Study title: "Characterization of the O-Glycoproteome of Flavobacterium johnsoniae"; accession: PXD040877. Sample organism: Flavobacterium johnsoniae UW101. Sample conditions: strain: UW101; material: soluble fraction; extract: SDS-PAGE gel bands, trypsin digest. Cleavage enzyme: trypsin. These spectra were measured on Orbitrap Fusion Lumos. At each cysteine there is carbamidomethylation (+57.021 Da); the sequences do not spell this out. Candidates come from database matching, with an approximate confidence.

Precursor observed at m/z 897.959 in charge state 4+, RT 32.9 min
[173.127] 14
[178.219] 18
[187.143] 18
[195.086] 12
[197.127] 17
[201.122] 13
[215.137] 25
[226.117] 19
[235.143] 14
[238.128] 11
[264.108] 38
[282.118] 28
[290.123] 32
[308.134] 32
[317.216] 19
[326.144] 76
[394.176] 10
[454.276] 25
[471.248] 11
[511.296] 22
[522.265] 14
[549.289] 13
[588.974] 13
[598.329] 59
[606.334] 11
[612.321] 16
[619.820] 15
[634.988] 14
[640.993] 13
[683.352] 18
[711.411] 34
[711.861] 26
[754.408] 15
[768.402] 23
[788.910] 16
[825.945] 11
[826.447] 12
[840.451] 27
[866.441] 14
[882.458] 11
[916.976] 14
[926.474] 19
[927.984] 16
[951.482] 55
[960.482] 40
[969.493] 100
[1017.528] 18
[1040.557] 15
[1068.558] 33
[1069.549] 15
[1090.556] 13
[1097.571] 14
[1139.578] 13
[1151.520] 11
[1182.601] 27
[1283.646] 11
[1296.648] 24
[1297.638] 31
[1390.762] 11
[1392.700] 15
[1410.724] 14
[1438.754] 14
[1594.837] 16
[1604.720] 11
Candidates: {"STHPVATAIHNHVGIIDSSIELNNVEEISGHGLK": "99%"}
Modified residues: none
Monoisotopic mass: 3587.8332 Da
Intensity explained: 60%
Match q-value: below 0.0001
Source protein: P-type Zn(2+) transporter (Fjoh_3344, A5FEL0)
Position in protein: 402-435
Order taken from the database: S1-H3, P4-V5, A6-V13, I16-D17, S18-E21, G32-K34
Marked peaks: 317.216 y3, 454.276 y4, 511.296 y5, 598.329 y6, 711.411 y7, 840.451 y8, 969.493 y9, 1068.558 y10, 1182.601 y11, 1296.648 y12, 326.144 b3, 522.265 b5, 683.352 b13^2, 711.861 b14^2, 768.402 b15^2, 882.458 b17^2, 1090.556 b21^2, 951.482 y9-H2O, 1392.700 y13-NH3, 308.134 b3-H2O, 916.976 b18-H2O^2, 960.482 b19-H2O^2, 173.127 SI-CO internal, 195.086 GH internal, 197.127 PV internal, 201.122 SI internal, 264.108 SGH-H2O internal, 282.118 SGH internal